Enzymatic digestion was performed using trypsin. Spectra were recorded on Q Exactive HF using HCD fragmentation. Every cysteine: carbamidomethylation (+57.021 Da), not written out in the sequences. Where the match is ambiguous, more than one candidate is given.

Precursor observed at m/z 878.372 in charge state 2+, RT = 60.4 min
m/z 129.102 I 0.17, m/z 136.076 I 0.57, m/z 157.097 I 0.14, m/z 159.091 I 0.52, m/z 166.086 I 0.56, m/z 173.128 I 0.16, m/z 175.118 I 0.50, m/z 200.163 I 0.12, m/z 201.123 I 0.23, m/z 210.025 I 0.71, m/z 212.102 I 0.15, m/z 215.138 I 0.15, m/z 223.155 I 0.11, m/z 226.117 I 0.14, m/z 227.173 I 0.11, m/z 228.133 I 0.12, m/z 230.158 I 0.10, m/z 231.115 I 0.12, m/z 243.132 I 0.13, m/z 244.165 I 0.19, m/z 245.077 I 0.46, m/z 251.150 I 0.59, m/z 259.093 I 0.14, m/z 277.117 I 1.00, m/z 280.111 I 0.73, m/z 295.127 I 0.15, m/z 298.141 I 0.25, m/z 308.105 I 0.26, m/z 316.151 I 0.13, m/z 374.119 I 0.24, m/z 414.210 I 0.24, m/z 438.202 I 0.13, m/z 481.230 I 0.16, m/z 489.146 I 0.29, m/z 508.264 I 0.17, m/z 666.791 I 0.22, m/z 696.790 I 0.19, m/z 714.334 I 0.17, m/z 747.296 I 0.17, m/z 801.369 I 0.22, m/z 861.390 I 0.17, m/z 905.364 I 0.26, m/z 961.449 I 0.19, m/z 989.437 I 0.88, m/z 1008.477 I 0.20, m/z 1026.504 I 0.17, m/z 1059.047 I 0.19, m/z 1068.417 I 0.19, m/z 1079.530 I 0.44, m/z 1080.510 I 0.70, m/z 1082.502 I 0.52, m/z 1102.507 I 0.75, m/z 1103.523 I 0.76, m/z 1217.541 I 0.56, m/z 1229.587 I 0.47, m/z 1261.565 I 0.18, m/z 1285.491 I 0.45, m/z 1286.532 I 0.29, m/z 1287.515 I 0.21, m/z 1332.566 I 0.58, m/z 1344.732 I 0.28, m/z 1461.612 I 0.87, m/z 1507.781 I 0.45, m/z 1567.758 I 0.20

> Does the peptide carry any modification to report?
No, nothing to report.

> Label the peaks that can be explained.
y(1) 166.086, a(2) 173.128, b(2) 201.123, y(2)-H2O 277.117, y(2) 295.127, b(3)-H2O 298.141, b(3) 316.151, int(DEE) 374.119, int(DDEE) 489.146, b(12)++ 666.791, b(7) 801.369, b(9) 989.437, b(10) 1102.507, b(11) 1217.541, b(12) 1332.566, b(13) 1461.612

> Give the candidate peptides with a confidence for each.
LSDVDRDGMLDDEEF - 0.99

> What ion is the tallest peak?
At m/z 277.117: y(2)-H2O, corresponding to the last 2 residues (EF), charge 1+ after loss of water.